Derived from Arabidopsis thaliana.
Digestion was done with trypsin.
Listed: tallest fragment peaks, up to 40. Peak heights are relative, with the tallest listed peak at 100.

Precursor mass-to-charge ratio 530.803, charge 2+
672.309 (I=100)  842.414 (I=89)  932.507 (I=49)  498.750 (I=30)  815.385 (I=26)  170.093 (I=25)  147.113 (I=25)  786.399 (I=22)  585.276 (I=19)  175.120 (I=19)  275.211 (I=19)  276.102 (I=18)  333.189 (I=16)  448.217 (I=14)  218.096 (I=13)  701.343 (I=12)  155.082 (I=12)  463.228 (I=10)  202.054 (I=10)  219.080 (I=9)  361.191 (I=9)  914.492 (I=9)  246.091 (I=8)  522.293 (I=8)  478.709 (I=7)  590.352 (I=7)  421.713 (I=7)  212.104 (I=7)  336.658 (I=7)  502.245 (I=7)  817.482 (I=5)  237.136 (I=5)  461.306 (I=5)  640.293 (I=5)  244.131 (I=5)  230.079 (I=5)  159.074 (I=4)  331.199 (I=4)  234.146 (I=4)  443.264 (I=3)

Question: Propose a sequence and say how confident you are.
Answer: KDNIESVKK
ID confidence: 99%
Competing matches: none close

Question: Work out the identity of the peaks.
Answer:
147.113	y1
244.131	b2
275.211	y2
461.306	y4
522.293	prec-NH3++
590.352	y5
786.399	b7
817.482	y7
914.492	b8
932.507	y8
Further peaks fit a co-eluting peptide: AM[Oxidation]GISHDSAR (2+), giving y1 175.120, b2 219.080, b3 276.102, y3 333.189, y4 448.217, y5 585.276, y6 672.309, y8 842.414